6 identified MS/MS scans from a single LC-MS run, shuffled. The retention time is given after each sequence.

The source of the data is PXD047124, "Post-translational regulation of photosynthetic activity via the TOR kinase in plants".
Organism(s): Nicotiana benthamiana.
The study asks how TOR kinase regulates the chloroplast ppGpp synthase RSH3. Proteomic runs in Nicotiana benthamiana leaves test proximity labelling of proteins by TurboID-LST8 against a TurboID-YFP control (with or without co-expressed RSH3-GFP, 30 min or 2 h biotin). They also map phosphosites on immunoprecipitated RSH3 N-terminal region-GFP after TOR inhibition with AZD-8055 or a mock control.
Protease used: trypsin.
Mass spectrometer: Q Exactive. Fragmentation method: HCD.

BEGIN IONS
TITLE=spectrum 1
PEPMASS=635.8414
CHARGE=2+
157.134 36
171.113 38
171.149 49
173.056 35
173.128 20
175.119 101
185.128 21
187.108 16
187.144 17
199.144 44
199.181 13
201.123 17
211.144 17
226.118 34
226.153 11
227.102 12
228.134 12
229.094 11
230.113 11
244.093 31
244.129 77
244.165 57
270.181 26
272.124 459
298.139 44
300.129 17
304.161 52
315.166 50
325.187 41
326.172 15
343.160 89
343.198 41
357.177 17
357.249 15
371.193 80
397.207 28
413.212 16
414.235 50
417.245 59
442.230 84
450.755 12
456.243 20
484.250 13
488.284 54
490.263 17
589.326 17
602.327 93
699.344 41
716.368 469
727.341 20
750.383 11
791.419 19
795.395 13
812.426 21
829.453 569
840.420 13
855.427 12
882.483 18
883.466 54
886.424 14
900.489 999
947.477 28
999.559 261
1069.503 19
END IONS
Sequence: GDVVAINNALER
Posterior probability: 99%
Fragment ions: 157.134 internal-AI-CO, 171.113 internal-VA, 171.149 internal-VV-CO, 173.056 b2, 175.119 y1, 185.128 internal-AI, 199.144 internal-VV, 228.134 internal-IN, 229.094 internal-NN, 244.129 a3, 270.181 internal-VVA, 272.124 b3, 300.129 internal-NNA, 304.161 y2, 343.198 a4, 371.193 b4, 413.212 internal-AINN, 414.235 a5, 417.245 y3, 442.230 b5, 488.284 y4, 602.327 y5, 699.344 y6-NH3, 716.368 y6, 812.426 y7-NH3, 829.453 y7, 882.483 y8-H2O, 883.466 y8-NH3, 900.489 y8, 999.559 y9
Recorded at 23.7 min

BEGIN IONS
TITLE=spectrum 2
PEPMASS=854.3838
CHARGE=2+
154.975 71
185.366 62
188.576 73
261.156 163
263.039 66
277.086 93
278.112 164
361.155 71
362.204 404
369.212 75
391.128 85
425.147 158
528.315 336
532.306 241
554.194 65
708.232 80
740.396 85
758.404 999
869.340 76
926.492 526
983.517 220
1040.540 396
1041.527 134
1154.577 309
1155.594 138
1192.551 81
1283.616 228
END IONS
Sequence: YNM(+15.99)ENGGPAPEGITNK
Posterior probability: 99%
Fragment ions: 261.156 y2, 277.086 internal-M(+15.99)E, 278.112 b2, 362.204 y3, 391.128 internal-NM(+15.99)E, 425.147 b3, 532.306 y5, 554.194 b4, 708.232 b6-NH3, 740.396 y7-H2O, 758.404 y7, 926.492 y9, 983.517 y10, 1040.540 y11, 1154.577 y12, 1283.616 y13
Recorded at 15.3 min

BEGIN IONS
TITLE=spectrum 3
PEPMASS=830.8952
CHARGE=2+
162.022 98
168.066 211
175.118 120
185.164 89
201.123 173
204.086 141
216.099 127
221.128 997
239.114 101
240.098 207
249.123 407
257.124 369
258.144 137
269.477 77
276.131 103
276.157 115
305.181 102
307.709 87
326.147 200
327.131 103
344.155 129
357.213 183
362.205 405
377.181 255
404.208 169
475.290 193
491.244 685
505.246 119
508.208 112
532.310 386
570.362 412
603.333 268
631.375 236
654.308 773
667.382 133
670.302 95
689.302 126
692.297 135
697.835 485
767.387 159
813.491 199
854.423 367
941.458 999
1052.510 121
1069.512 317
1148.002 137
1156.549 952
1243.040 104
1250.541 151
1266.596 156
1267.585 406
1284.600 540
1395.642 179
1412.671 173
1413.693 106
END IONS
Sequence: TFQQSQSSIYSQEK
Posterior probability: 99%
Fragment ions: 201.123 internal-SI, 216.099 internal-QS, 221.128 a2, 249.123 b2, 257.124 internal-QQ, 258.144 y2-H2O, 276.157 y2, 326.147 internal-QQS-H2O, 344.155 internal-QQS, 377.181 b3, 404.208 y3, 491.244 y4, 505.246 b4, 654.308 y5, 697.835 y12-H2O^2+, 767.387 y6, 854.423 y7, 941.458 y8, 1069.512 y9, 1156.549 y10, 1266.596 y11-H2O, 1267.585 y11-NH3, 1284.600 y11, 1395.642 y12-NH3, 1412.671 y12
Recorded at 16.8 min

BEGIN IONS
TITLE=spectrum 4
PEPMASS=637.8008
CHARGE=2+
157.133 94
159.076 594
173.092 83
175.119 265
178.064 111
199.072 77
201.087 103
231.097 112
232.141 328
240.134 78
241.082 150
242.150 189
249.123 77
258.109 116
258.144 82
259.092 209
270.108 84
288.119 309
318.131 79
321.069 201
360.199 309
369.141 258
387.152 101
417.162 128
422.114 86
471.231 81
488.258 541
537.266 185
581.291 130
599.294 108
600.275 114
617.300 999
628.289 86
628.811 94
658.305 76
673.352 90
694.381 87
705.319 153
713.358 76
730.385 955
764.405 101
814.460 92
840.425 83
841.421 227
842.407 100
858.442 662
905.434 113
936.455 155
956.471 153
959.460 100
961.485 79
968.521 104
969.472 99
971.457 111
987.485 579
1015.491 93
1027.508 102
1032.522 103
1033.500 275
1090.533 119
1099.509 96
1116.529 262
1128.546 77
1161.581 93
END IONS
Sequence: SAEEQLEQQGR
Posterior probability: 99%
Fragment ions: 159.076 b2, 173.092 internal-AE-CO, 175.119 y1, 201.087 internal-AE, 231.097 internal-EE-CO, 232.141 y2, 241.082 internal-EE-H2O, 242.150 internal-QL, 258.109 internal-EQ, 259.092 internal-EE, 270.108 b3-H2O, 288.119 b3, 360.199 y3, 369.141 internal-EEQ-H2O, 387.152 internal-EEQ, 417.162 b4, 471.231 y4-NH3, 488.258 y4, 599.294 y5-H2O, 600.275 y5-NH3, 617.300 y5, 658.305 b6, 713.358 y6-NH3, 730.385 y6, 840.425 y7-H2O, 841.421 y7-NH3, 858.442 y7, 969.472 y8-H2O, 987.485 y8, 1099.509 y9-NH3, 1116.529 y9
Recorded at 12.8 min

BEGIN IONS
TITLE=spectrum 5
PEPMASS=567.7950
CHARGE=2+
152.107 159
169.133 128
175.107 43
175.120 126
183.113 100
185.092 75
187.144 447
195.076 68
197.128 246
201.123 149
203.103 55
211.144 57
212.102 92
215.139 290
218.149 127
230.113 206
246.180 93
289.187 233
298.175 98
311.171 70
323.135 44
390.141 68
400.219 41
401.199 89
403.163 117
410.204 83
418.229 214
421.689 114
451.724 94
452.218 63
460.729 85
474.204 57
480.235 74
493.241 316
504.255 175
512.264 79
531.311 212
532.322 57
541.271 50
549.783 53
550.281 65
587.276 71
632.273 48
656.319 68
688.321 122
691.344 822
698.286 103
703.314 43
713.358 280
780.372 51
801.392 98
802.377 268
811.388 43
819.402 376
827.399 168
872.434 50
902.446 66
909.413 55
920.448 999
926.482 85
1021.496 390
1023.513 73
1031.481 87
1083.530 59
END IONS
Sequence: LTTQC(+57.02)LEAAK
Posterior probability: 99%
Fragment ions: 175.107 internal-TT-CO, 185.092 internal-TT-H2O, 187.144 a2, 197.128 b2-H2O, 201.123 y2-NH3, 203.103 internal-TT, 212.102 internal-TQ-H2O, 215.139 b2, 218.149 y2, 230.113 internal-TQ, 289.187 y3, 298.175 b3-H2O, 390.141 internal-TQC(+57.02), 400.219 y4-H2O, 401.199 y4-NH3, 403.163 internal-C(+57.02)LE, 410.204 y7^2+, 418.229 y4, 451.724 y8-H2O^2+, 452.218 y8-NH3^2+, 460.729 y8^2+, 474.204 internal-C(+57.02)LEA, 531.311 y5, 691.344 y6, 801.392 y7-H2O, 802.377 y7-NH3, 819.402 y7, 902.446 y8-H2O, 920.448 y8, 1021.496 y9
Recorded at 14.5 min

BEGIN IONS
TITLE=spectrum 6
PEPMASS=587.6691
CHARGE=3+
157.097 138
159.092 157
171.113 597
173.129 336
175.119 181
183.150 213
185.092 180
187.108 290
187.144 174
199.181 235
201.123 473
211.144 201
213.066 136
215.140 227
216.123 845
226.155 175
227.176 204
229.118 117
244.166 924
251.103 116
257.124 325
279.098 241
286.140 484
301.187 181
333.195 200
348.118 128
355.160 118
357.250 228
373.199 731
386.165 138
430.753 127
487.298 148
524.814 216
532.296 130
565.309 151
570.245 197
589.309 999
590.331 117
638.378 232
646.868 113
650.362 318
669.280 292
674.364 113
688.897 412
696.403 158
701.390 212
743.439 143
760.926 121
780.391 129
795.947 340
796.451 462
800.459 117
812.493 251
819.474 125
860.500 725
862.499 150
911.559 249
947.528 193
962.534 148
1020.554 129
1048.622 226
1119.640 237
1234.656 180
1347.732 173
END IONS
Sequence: GLDVTGVAHVINLDLPK
Posterior probability: 99%
Fragment ions: 171.113 b2, 226.155 y2-H2O, 244.166 y2, 286.140 b3, 357.250 y3, 524.814 y9^2+, 638.378 y12^2+, 688.897 y13^2+, 795.947 y15^2+, 796.451 y15^2+ isotope, 812.493 y7, 911.559 y8, 1048.622 y9, 1119.640 y10
Recorded at 40.0 min